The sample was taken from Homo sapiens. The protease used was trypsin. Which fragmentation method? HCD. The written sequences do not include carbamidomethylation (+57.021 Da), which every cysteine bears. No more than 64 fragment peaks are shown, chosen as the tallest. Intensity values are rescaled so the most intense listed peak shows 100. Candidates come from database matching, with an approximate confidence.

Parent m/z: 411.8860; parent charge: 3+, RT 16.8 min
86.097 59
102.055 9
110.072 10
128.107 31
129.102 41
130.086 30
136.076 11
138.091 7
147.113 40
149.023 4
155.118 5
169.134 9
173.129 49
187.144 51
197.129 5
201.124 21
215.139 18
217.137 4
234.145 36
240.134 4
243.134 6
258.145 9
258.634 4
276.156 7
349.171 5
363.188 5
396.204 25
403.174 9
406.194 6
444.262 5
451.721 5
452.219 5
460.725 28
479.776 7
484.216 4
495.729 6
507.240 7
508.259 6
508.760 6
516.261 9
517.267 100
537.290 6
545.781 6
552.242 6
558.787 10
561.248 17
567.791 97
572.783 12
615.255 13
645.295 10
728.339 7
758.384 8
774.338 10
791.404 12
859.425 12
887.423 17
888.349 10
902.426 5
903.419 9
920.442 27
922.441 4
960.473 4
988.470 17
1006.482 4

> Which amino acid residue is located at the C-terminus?
The residue is lysine (K).

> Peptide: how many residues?
Number of residues: 11.

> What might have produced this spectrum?
  VTLEARNSSEK 99%

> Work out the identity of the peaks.
147.113: y1 +K
276.156: y2 +E
363.188: y3 +S
791.404: y7
396.204: y7²⁺
920.442: y8 +E
460.725: y8²⁺
517.267: y9²⁺ +L
567.791: y10²⁺ +T
201.124: b2 +VT
129.102: y1-H2O
130.086: y1-NH3
258.145: y2-H2O
902.426: y8-H2O
903.419: y8-NH3
451.721: y8-H2O²⁺
508.259: y9-H2O²⁺
558.787: y10-H2O²⁺
173.129: a2
187.144: int(TL-CO)
197.129: int(TL-H2O)
215.139: int(TL)
243.134: int(LE)
86.097: imm(L/I)
102.055: imm(E)
452.219: y8-H2O²⁺ isotope
508.760: y9-H2O²⁺ isotope

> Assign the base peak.
It is y9²⁺ at m/z 517.267: the last 9 residues (LEARNSSEK), charge 2+.